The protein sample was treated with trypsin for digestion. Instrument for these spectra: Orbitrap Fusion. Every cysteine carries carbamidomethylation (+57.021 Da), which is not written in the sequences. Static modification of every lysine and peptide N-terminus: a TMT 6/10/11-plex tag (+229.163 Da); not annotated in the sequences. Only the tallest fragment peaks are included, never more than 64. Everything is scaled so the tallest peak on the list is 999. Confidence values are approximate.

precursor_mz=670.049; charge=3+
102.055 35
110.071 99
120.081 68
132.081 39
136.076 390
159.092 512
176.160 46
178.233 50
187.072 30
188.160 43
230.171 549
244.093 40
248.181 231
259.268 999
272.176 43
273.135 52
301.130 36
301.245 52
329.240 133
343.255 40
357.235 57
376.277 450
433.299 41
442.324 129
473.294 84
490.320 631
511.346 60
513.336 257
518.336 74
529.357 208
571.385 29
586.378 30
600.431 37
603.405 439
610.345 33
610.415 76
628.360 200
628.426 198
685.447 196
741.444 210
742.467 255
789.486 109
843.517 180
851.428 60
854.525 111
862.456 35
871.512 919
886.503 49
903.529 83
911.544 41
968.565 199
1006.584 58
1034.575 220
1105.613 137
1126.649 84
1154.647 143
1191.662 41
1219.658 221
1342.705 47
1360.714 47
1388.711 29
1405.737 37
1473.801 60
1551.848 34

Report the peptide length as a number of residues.
A total of 14 residues.

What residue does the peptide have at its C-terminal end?
Lysine, written K.

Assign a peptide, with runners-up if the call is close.
  VLSVGGEYANWLNK (prob. 0.99)

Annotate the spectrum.
- imm. E, 102.06
- imm. Y, 136.08
- imm. W, 159.09
- int. GE, 187.07
- intact tag, 230.17
- int. GGE, 244.09
- int. NW-28, 273.14
- int. NW, 301.13
- a1, 301.25
- b1, 329.24
- y1, 376.28
- b2, 442.32
- y2-17, 473.29
- y2, 490.32
- b3-18, 511.35
- b3, 529.36
- y3-17, 586.38
- a4, 600.43
- y3, 603.41
- b4-18, 610.42
- b4, 628.43
- b5, 685.45
- b6, 742.47
- y4, 789.49
- a7, 843.52
- b7, 871.51
- y5-17, 886.50
- y5, 903.53
- a8, 1006.58
- b8, 1034.58
- b9, 1105.61
- a10, 1191.66
- b10, 1219.66
- b11-17, 1388.71
- b11, 1405.74

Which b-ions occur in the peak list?
b1, b2, b3, b4, b5, b6, b7, b8, b9, b10 and b11.

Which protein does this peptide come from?
Phage-like element PBSX protein XkdN (xkdN, P54333), residues 115 to 128 (other genes whose proteins hold it: 1).